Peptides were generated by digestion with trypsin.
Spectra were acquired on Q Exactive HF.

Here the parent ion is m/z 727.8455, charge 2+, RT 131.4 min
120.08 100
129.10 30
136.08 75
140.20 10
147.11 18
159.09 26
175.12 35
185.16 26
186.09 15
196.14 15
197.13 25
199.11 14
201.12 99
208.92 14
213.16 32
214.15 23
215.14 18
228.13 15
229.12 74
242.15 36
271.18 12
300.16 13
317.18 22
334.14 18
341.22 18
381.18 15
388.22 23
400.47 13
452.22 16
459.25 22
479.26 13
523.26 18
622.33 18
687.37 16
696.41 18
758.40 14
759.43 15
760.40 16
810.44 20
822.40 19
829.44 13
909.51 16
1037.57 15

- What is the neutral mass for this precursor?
  1453.676 Da, i.e. (m/z − 1.00728) × 2.

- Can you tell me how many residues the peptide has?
  A total of 14 residues.

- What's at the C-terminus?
  That is lysine (K).

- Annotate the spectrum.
  m/z 147.11: y1
m/z 381.18: y3
m/z 452.22: y4
m/z 523.26: y5
m/z 622.33: y6
m/z 822.40: y8
m/z 229.12: b2
m/z 300.16: b3
m/z 129.10: y1-H2O
m/z 317.18: y3-CH4SO
m/z 388.22: y4-CH4SO
m/z 687.37: y7-CH4SO
m/z 829.44: y9-CH4SO
m/z 201.12: a2
m/z 242.15: int VAA
m/z 334.14: int ADF
m/z 120.08: imm(F)

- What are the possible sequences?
  1. VEADFAAEVAAM[+15.9949]SK (99%)